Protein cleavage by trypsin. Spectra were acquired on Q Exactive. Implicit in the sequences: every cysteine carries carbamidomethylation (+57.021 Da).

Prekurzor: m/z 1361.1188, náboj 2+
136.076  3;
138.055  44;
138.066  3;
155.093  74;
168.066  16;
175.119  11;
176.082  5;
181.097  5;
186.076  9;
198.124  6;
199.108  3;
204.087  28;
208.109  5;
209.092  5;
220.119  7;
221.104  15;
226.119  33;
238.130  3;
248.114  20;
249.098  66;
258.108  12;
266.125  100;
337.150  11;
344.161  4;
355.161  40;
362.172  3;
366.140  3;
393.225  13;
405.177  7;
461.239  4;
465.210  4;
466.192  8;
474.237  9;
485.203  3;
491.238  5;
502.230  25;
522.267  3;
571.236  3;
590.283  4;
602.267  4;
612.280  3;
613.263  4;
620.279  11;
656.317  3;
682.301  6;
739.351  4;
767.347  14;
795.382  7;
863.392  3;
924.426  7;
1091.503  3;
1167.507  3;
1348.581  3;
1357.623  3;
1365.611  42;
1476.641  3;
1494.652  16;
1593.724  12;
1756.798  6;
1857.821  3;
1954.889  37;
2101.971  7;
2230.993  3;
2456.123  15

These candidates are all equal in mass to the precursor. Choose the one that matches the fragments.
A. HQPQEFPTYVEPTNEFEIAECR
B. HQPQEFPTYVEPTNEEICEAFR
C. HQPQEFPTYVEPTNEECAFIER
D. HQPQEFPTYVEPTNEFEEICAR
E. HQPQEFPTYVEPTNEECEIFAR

(B)

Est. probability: 99%
What each peak is: 136.08 immonium Y | 175.12 y1+ | 181.10 internal PT-H2O | 198.12 internal QP-CO | 199.11 internal PT | 226.12 internal QP | 238.13 a2+ | 248.11 b2-H2O+ | 249.10 b2-NH3+ | 258.11 internal QE | 266.13 b2+ | 337.15 internal PQE-H2O | 344.16 internal PTY-H2O | 355.16 internal PQE | 362.17 internal PTY | 393.23 y3+ | 405.18 internal QEF | 461.24 internal PTYV | 491.24 b4+ | 502.23 internal PQEF | 522.27 y4+ | 571.24 internal PTNEE | 590.28 internal PTYVE | 602.27 b5-H2O+ | 620.28 b5+ | 682.30 y5+ | 739.35 a6+ | 767.35 b6+ | 795.38 y6+ | 924.43 y7+ | 1167.51 y9+ | 1348.58 y11-NH3+ | 1365.61 y11+ | 1476.64 y12-H2O+ | 1494.65 y12+ | 1593.72 y13+ | 1756.80 y14+ | 1857.82 y15+ | 1954.89 y16+ | 2101.97 y17+ | 2230.99 y18+ | 2456.12 y20+